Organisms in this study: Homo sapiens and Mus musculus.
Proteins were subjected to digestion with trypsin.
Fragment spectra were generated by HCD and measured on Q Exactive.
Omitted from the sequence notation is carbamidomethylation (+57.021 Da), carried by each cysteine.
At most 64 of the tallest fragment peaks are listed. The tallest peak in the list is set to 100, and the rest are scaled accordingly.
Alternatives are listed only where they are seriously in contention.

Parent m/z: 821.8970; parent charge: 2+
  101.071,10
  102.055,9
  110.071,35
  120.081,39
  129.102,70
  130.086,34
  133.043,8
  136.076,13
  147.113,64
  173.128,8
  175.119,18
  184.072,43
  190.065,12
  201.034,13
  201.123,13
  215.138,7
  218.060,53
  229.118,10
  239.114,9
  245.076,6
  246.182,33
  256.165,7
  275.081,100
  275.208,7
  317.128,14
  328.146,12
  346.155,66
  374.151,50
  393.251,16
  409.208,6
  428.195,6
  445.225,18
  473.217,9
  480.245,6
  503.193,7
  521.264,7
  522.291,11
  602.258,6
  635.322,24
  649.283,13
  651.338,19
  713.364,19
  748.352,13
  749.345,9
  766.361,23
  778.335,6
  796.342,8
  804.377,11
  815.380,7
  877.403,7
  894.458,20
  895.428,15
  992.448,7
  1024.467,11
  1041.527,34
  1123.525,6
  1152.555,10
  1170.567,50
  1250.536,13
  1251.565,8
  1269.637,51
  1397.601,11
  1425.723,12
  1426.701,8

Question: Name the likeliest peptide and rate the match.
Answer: GCGVVEFKDEEFVK [0.99]

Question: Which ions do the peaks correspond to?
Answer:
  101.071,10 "?"
  102.055,9 "immonium E"
  110.071,35 "?"
  120.081,39 "immonium F"
  129.102,70 "y1-18"
  130.086,34 "y1-17"
  133.043,8 "immonium C(cam)"
  136.076,13 "?"
  147.113,64 "y1"
  173.128,8 "?"
  175.119,18 "?"
  184.072,43 "?"
  190.065,12 "a2"
  201.034,13 "?"
  201.123,13 "internal-VE-28"
  215.138,7 "?"
  218.060,53 "b2"
  229.118,10 "internal-VE"
  239.114,9 "?"
  245.076,6 "internal-DE"
  246.182,33 "y2"
  256.165,7 "internal-GVV"
  275.081,100 "b3"
  275.208,7 "?"
  317.128,14 "internal-CGV"
  328.146,12 "?"
  346.155,66 "a4"
  374.151,50 "b4"
  393.251,16 "y3"
  409.208,6 "?"
  428.195,6 "?"
  445.225,18 "a5"
  473.217,9 "b5"
  480.245,6 "?"
  503.193,7 "?"
  521.264,7 "y8^2"
  522.291,11 "y4"
  602.258,6 "b6"
  635.322,24 "y10^2"
  649.283,13 "?"
  651.338,19 "y5"
  713.364,19 "y12^2"
  748.352,13 "y6-18"
  749.345,9 "?"
  766.361,23 "y6"
  778.335,6 "?"
  796.342,8 "?"
  804.377,11 "?"
  815.380,7 "?"
  877.403,7 "?"
  894.458,20 "y7"
  895.428,15 "?"
  992.448,7 "b9"
  1024.467,11 "?"
  1041.527,34 "y8"
  1123.525,6 "?"
  1152.555,10 "y9-18"
  1170.567,50 "y9"
  1250.536,13 "b11"
  1251.565,8 "?"
  1269.637,51 "y10"
  1397.601,11 "b12"
  1425.723,12 "y12"
  1426.701,8 "?"

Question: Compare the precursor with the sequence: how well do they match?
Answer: With a calculated m/z of 821.8927, the error comes to +5.2 ppm.